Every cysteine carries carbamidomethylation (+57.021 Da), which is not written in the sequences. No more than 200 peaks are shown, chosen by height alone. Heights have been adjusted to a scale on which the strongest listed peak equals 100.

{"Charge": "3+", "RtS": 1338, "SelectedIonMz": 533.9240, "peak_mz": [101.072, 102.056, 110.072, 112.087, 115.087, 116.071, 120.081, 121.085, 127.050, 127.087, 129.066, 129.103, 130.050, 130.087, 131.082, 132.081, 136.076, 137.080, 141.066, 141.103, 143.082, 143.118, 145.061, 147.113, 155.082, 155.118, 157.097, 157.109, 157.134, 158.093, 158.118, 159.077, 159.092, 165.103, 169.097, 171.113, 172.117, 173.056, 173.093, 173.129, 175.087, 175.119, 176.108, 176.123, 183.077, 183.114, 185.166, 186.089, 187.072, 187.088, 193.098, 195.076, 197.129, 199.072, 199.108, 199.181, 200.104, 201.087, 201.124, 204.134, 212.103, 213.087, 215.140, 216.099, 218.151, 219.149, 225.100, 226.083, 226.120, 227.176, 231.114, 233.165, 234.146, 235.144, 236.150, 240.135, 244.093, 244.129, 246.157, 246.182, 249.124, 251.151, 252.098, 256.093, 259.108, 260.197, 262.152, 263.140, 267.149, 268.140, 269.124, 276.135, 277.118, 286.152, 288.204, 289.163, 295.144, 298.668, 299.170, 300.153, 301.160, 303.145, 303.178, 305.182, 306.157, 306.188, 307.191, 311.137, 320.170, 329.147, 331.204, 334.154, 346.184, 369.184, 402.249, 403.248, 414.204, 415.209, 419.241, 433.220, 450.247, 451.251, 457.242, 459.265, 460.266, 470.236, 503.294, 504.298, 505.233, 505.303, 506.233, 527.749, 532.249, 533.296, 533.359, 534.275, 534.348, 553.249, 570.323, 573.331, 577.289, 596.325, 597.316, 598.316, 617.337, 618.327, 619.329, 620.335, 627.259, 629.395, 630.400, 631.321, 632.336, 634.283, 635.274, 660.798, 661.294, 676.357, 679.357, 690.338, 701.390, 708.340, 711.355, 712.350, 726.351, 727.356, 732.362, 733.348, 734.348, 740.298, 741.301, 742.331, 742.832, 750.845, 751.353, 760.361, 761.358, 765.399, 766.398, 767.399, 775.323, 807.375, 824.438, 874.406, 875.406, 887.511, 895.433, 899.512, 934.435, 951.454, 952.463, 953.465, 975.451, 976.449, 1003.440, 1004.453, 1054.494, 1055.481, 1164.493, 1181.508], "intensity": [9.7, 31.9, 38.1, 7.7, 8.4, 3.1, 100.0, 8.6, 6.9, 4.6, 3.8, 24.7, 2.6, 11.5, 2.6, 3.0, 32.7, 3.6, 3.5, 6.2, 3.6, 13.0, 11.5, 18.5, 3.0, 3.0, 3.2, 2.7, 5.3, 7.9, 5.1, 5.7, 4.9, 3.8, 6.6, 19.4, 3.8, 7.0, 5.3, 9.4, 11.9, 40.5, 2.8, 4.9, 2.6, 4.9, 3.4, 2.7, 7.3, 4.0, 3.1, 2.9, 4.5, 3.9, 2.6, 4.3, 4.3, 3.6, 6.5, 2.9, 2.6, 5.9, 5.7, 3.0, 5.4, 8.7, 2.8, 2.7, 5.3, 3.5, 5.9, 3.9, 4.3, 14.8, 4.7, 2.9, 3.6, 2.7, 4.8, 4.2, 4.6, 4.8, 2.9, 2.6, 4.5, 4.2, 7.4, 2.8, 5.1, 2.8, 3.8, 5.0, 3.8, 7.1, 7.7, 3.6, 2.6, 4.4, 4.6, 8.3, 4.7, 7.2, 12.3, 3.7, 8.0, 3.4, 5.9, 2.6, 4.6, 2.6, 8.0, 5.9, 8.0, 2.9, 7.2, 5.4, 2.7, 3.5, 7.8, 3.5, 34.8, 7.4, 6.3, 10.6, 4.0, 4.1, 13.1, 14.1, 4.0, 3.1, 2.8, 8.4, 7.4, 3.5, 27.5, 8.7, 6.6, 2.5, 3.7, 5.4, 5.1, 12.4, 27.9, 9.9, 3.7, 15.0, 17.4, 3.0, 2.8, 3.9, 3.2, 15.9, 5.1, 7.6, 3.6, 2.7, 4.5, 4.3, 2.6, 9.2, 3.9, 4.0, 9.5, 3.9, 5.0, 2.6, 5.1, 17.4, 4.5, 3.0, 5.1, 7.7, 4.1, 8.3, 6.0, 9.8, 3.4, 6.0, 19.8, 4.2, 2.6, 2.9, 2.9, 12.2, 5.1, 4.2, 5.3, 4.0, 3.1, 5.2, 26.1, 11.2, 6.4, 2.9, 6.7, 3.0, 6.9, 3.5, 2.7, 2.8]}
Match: VYRPDENEFFQR, probability 99%
Modified residues: none
Chemical formula: C72H102N20O22
Precursor mass error: +1.5 ppm
Share of listed intensity explained: 34%
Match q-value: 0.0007
Precursor neutral mass: 1598.750 Da
Ion assignments:
y(1): 175.12
y(2): 303.18
y(3): 450.25
y(4): 597.32
y(5): 726.35
y(11)(2+): 750.85
b(2): 263.14
b(3): 419.24
b(5): 631.32
b(6): 760.36
b(7): 874.41
b(8): 1003.44
y(1)-18: 157.11
y(1)-17: 158.09
y(2)-17: 286.15
y(3)-17: 433.22
y(5)-18: 708.34
y(9)-17: 1164.49
y(10)-17(2+): 660.80
y(11)-17(2+): 742.33
a(2): 235.14
a(8): 975.45
int. YRPD: 532.25
imm Q: 101.07
imm E: 102.06
imm R-17: 112.09
imm F: 120.08
imm Y: 136.08
imm F iso1: 121.09
imm Y iso1: 137.08
y(1) iso1: 176.12
a(2) iso1: 236.15
y(3) iso1: 451.25
y(4) iso1: 598.32
y(5) iso1: 727.36
y(11)-17(2+) iso1: 742.83
y(11)(2+) iso1: 751.35
b(7) iso1: 875.41
a(8) iso1: 976.45

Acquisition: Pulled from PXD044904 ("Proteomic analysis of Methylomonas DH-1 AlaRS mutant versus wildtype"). The sample comes from Methylomonas sp. Sample details: strain: DH-1; material: cells; medium: nitrate mineral salts medium with 20% methane. The enzyme used for digestion was trypsin. Peptides were fragmented with HCD and the spectra were recorded on Q Exactive Plus.